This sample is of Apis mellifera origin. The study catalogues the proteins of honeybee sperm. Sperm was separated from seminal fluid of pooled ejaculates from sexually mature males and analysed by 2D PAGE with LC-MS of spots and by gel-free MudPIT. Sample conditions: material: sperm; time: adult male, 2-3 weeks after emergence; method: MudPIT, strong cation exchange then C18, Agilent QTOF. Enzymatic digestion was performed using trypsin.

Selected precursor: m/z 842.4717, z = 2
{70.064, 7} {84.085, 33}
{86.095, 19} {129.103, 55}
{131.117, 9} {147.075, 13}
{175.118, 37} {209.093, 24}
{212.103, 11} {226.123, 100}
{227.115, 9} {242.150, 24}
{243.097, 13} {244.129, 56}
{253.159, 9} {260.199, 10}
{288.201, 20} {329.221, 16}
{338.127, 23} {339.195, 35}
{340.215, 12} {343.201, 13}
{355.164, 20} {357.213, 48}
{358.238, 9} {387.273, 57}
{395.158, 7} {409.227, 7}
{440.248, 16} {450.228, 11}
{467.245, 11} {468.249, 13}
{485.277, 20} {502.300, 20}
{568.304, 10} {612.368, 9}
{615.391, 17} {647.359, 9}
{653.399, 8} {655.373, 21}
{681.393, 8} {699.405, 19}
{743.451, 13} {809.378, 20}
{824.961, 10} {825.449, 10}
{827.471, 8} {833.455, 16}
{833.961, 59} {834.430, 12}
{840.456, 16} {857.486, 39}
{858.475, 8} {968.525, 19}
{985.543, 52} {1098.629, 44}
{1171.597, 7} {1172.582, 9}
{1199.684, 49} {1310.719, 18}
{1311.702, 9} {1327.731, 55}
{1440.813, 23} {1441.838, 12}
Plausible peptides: {"DKIQTLQNQLDVLR": "confident, 99%"}
PTMs: none; Formula: C72H126N22O24; Calculated mass: 1682.9315 Da; Precursor mass error: -1.6 ppm; Backbone bonds with an ion: 12 of 13; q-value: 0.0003; Organism: Apis mellifera; Neutral mass: 1682.929 Da
Assigned peaks:
m/z 86.10: imm L/I
m/z 175.12: y1
m/z 226.12: b2-H2O
m/z 242.15: int IQ
m/z 244.13: b2
m/z 288.20: y2
m/z 329.22: a3
m/z 339.20: b3-H2O
m/z 343.20: int IQT
m/z 357.21: b3
m/z 387.27: y3
m/z 468.25: b4-NH3
m/z 485.28: b4
m/z 502.30: y4
m/z 568.30: b5-H2O
m/z 615.39: y5
m/z 655.37: y11-H2O++
m/z 681.39: b6-H2O
m/z 699.41: b6
m/z 743.45: y6
m/z 827.47: b7
m/z 833.46: prec-H2O++
m/z 833.96: prec-NH3++
m/z 840.46: y7-NH3
m/z 857.49: y7
m/z 858.48: y7 isotope
m/z 968.53: y8-NH3
m/z 985.54: y8
m/z 1098.63: y9
m/z 1199.68: y10
m/z 1310.72: y11-NH3
m/z 1311.70: y11-NH3 isotope
m/z 1327.73: y11
m/z 1440.81: y12
m/z 1441.84: y12 isotope